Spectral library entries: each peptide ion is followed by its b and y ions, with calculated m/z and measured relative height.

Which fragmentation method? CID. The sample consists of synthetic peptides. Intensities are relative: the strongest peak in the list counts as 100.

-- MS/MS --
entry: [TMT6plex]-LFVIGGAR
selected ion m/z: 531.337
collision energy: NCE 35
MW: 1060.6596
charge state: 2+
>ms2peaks
175.119: 13% [y1];
343.254: 46% [b1];
360.199: 10% [y4];
473.283: 21% [y5];
490.323: 33% [b2];
572.352: 26% [y6];
589.391: 59% [b3];
702.475: 43% [b4];
719.420: 100% [y7];
759.497: 20% [b5];
816.518: 34% [b6];
887.555: 29% [b7]

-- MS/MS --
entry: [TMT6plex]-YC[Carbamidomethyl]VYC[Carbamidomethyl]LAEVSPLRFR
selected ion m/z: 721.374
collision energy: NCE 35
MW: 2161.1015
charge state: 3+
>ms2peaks
322.187: 5% [y2];
344.716: 10% [y5²⁺];
388.232: 8% [y6²⁺];
393.234: 5% [b1];
437.767: 35% [y7²⁺];
478.288: 1% [y3];
502.288: 3% [y8²⁺];
537.806: 2% [y9²⁺];
553.264: 14% [b2];
591.373: 1% [y4];
594.348: 6% [y10²⁺];
652.333: 35% [b3];
674.364: 5% [y11²⁺];
688.425: 19% [y5];
755.895: 5% [y12²⁺];
775.457: 15% [y6];
805.430: 5% [y13²⁺];
815.396: 35% [b4];
874.526: 11% [y7];
885.445: 40% [y14²⁺];
920.968: 14% [b13²⁺];
975.427: 29% [b5];
994.502: 17% [b14²⁺];
1003.568: 100% [y8];
1074.605: 4% [y9];
1088.511: 13% [b6];
1159.548: 10% [b7];
1187.690: 1% [y10];
1288.590: 19% [b8];
1387.659: 3% [b9];
1474.691: 1% [b10]

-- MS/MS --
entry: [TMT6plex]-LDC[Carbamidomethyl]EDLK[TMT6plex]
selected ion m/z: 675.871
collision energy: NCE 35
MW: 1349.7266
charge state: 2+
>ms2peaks
343.254: 8% [b1];
376.276: 11% [y1];
458.281: 46% [b2];
489.360: 90% [y2];
604.387: 10% [y3];
618.312: 4% [b3];
733.429: 4% [y4];
747.354: 9% [b4];
862.381: 100% [b5];
893.460: 45% [y5];
975.465: 9% [b6];
1008.487: 21% [y6]

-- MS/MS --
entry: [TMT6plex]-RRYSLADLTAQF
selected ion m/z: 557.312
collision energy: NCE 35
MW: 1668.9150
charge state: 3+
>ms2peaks
166.086: 7% [y1];
294.145: 4% [y2];
365.182: 7% [y3];
386.271: 2% [b1];
466.230: 4% [y4];
488.798: 2% [b6²⁺];
542.372: 10% [b2];
546.312: 47% [b7²⁺];
579.314: 5% [y5];
602.854: 10% [b8²⁺];
653.377: 20% [b9²⁺];
688.896: 63% [b10²⁺];
752.925: 100% [b11²⁺]

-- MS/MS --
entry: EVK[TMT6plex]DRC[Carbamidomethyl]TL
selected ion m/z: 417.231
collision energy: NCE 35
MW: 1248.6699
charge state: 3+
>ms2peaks
132.102: 21% [y1];
229.118: 8% [b2];
233.150: 12% [y2];
293.692: 8% [b3²⁺];
332.658: 12% [y5²⁺];
351.205: 12% [b4²⁺];
393.180: 25% [y3];
429.256: 17% [b5²⁺];
509.271: 8% [b6²⁺];
511.287: 100% [y6²⁺];
549.281: 12% [y4];
559.795: 54% [b7²⁺];
560.821: 58% [y7²⁺];
664.308: 12% [y5];
701.403: 4% [b4]

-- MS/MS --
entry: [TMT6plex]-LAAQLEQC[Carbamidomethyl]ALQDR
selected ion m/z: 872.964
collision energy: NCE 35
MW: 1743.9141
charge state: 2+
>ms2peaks
290.146: 4% [y2];
343.254: 64% [b1];
414.291: 60% [b2];
418.204: 12% [y3];
445.711: 1% [y7²⁺];
485.328: 58% [b3];
531.289: 15% [y4];
602.326: 19% [y5];
613.387: 95% [b4];
701.841: 2% [y12²⁺];
726.471: 62% [b5];
762.356: 29% [y6];
855.514: 100% [b6];
890.415: 57% [y7];
983.572: 31% [b7];
1019.457: 60% [y8];
1132.542: 61% [y9];
1143.603: 18% [b8];
1214.640: 29% [b9];
1260.600: 34% [y10];
1327.724: 27% [b10];
1331.637: 63% [y11];
1402.674: 85% [y12];
1455.783: 11% [b11];
1570.810: 77% [b12]

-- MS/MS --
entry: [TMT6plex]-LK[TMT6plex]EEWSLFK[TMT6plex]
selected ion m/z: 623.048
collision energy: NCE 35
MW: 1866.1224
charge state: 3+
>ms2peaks
343.254: 5% [b1];
350.760: 7% [b2²⁺];
376.276: 27% [y1];
415.281: 40% [b3²⁺];
479.802: 100% [b4²⁺];
523.344: 64% [y2];
572.842: 49% [b5²⁺];
616.358: 42% [b6²⁺];
636.428: 28% [y3];
672.900: 53% [b7²⁺];
723.460: 46% [y4];
746.434: 22% [b8²⁺];
762.945: 20% [y8²⁺];
829.555: 3% [b3];
909.540: 36% [y5];
958.597: 7% [b4];
1038.582: 11% [y6];
1144.677: 2% [b5];
1167.625: 4% [y7];
1231.709: 3% [b6];
1344.793: 3% [b7]

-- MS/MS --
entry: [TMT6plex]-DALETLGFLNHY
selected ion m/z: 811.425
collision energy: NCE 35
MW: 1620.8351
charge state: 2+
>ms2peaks
319.140: 15% [y2];
345.197: 8% [b1];
416.234: 12% [b2];
433.183: 10% [y3];
529.318: 18% [b3];
546.267: 5% [y4];
639.330: 3% [y11²⁺];
658.361: 21% [b4];
693.336: 9% [y5];
720.888: 100% [b11²⁺];
750.357: 16% [y6];
759.409: 16% [b5];
863.441: 5% [y7];
872.493: 23% [b6];
929.514: 30% [b7];
964.489: 10% [y8];
1076.583: 40% [b8];
1093.531: 5% [y9];
1189.667: 40% [b9];
1206.615: 11% [y10];
1277.652: 5% [y11];
1303.710: 56% [b10]

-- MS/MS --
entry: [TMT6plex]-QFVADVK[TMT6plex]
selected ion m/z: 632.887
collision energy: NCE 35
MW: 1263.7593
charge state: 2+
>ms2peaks
331.208: 1% [y4²⁺];
358.229: 23% [b1];
376.276: 15% [y1];
475.344: 100% [y2];
505.297: 22% [b2];
590.371: 11% [y3];
604.366: 23% [b3];
661.408: 23% [y4];
675.403: 9% [b4];
760.477: 17% [y5];
790.430: 89% [b5];
889.498: 10% [b6];
907.545: 29% [y6]

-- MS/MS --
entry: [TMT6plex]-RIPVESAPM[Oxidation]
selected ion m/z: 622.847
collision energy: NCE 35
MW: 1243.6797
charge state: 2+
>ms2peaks
263.106: 49% [y2];
334.143: 8% [y3];
348.242: 3% [b4²⁺];
386.271: 8% [b1];
412.763: 26% [b5²⁺];
421.175: 6% [y4];
456.279: 13% [b6²⁺];
491.798: 52% [b7²⁺];
499.355: 9% [b2];
540.324: 40% [b8²⁺];
550.218: 5% [y5];
695.477: 5% [b4];
746.339: 6% [y7];
824.519: 15% [b5];
859.423: 4% [y8];
911.551: 8% [b6];
982.588: 100% [b7];
1079.641: 1% [b8]

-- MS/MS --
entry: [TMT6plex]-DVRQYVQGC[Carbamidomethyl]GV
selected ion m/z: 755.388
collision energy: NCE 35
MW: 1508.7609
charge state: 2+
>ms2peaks
335.138: 7% [y3];
345.197: 58% [b1];
392.160: 5% [y4];
444.266: 8% [b2];
446.248: 10% [b5²⁺];
495.782: 18% [b6²⁺];
520.218: 9% [y5];
559.811: 67% [b7²⁺];
583.293: 6% [y10²⁺];
588.322: 19% [b8²⁺];
600.367: 13% [b3];
619.287: 7% [y6];
668.337: 89% [b9²⁺];
696.848: 81% [b10²⁺];
728.425: 9% [b4];
782.350: 1% [y7];
891.489: 19% [b5];
910.409: 3% [y8];
990.557: 42% [b6];
1066.510: 14% [y9];
1118.616: 22% [b7];
1165.578: 100% [y10];
1175.637: 13% [b8];
1335.668: 2% [b9]

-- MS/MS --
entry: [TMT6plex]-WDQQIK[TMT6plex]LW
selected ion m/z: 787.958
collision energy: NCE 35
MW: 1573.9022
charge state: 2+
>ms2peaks
416.250: 10% [b1];
531.276: 65% [b2];
580.337: 2% [y7²⁺];
629.371: 100% [b6²⁺];
659.335: 10% [b3];
675.439: 23% [y3];
685.913: 94% [b7²⁺];
900.478: 17% [b5];
916.582: 7% [y5];
1044.640: 41% [y6];
1159.667: 18% [y7]

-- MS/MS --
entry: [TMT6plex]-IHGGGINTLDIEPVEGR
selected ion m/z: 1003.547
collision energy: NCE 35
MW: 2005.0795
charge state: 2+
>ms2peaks
343.254: 14% [b1];
361.183: 2% [y3];
480.313: 16% [b2];
490.280: 1% [b8²⁺];
537.335: 8% [b3];
557.304: 61% [y5];
594.356: 5% [b4];
604.335: 7% [b10²⁺];
651.378: 8% [b5];
686.347: 11% [y6];
725.399: 3% [b12²⁺];
763.894: 2% [y15²⁺];
764.462: 11% [b6];
799.431: 100% [y7];
823.459: 8% [b14²⁺];
832.424: 32% [y16²⁺];
878.505: 10% [b7];
914.458: 15% [y8];
916.491: 3% [b16²⁺];
979.552: 4% [b8];
1027.542: 7% [y9];
1092.636: 8% [b9];
1128.589: 8% [y10];
1207.663: 73% [b10];
1242.632: 13% [y11];
1320.747: 11% [b11];
1355.717: 4% [y12];
1412.738: 6% [y13];
1449.790: 33% [b12];
1469.759: 10% [y14];
1526.781: 23% [y15];
1645.911: 2% [b14];
1663.840: 21% [y16];
1774.954: 7% [b15];
1831.975: 2% [b16]

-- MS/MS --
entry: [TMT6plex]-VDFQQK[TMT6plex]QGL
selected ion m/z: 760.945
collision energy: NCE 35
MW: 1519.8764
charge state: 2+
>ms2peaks
329.239: 16% [b1];
444.266: 88% [b2];
591.334: 12% [b3];
602.858: 68% [b6²⁺];
666.887: 100% [b7²⁺];
674.440: 23% [y4];
695.398: 55% [b8²⁺];
719.393: 19% [b4];
802.498: 19% [y5];
847.451: 16% [b5];
930.557: 15% [y6];
1077.625: 86% [y7];
1192.652: 42% [y8];
1204.709: 3% [b6]